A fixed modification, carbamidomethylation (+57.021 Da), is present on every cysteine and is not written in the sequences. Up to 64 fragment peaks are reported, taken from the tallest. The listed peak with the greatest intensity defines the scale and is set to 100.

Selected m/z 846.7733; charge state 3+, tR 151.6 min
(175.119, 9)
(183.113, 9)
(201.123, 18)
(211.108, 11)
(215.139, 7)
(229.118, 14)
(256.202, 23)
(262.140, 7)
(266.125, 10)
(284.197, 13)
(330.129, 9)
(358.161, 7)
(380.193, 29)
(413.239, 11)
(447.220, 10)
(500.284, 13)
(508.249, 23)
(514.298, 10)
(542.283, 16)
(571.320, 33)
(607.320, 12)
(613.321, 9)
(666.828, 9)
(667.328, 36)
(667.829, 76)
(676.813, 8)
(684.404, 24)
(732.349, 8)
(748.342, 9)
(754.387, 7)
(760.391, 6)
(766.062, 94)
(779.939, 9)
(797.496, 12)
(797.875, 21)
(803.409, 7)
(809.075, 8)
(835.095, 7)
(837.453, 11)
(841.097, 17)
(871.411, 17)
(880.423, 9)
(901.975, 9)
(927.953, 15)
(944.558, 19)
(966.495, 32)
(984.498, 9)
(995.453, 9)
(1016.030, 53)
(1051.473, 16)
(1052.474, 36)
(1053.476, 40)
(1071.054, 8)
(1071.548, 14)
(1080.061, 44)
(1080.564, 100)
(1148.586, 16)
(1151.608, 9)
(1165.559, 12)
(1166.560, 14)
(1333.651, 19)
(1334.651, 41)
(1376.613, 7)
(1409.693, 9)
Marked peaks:
175.119 → y1+ +R
514.298 → y4+ +PLE
571.320 → y5+ +G
684.404 → y6+ +I
944.558 → y8+ +FL
779.939 → y14++
837.453 → y15++ +D
901.975 → y16++ +E
966.495 → y17++ +E
1016.030 → y18++ +V
1080.061 → y19++ +Q
1148.586 → y20++ +H
766.062 → y20+++
809.075 → y21+++ +E
380.193 → b3+ +IEH
508.249 → b4+ +Q
607.320 → b5+ +V
748.342 → b13++
797.875 → b14++ +V
871.411 → b15++ +F
927.953 → b16++ +L
984.498 → b17++ +I
1071.054 → y19-H2O++
1071.548 → y19-NH3++
215.139 → a2+
841.097 → p-NH3+++
284.197 → int(LIG)
358.161 → int(VEE)
1080.564 → y19++ isotope
Peptide: IEHQVEEDRSQSGVFLIGPLER
Estimated confidence: confident, 99%
Modified residues: none | Formula: C110H176N32O37 | Intensity explained: 55% | Bonds covered: 15 of 21 | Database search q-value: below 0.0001 | Observed mass: 2537.298 Da

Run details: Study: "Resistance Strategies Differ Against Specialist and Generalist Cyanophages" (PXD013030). Experimental condition: organism: Synechococcus; treatment: cyanophage infection. The digesting enzyme was trypsin. Which instrument and fragmentation? Q Exactive and HCD.